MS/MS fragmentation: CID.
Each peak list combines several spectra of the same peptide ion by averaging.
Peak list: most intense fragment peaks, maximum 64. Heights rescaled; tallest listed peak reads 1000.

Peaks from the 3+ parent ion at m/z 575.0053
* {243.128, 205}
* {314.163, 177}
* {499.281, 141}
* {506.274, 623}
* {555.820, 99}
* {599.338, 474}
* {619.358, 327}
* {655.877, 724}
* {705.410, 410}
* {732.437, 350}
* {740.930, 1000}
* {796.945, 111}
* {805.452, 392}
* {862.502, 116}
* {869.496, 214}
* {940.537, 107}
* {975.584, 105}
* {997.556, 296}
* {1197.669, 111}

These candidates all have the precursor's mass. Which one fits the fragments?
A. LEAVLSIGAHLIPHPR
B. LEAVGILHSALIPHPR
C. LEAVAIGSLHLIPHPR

Pick A, LEAVLSIGAHLIPHPR. b and y ions with a match: 16 for A, 9 for B and 10 for C.

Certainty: firm, 99%
Assignments: y4 at 506.274 | y5 at 619.358 | y6 at 732.437 | y7 at 869.496 | y8 at 940.537 | y9 at 997.556 | y9(2+) at 499.281 | y10(2+) at 555.820 | y11 at 1197.669 | y11(2+) at 599.338 | y12(2+) at 655.877 | y13(2+) at 705.410 | y14(2+) at 740.930 | y15(2+) at 805.452 | b2 at 243.128 | b3 at 314.163 | y15-NH3(2+) at 796.945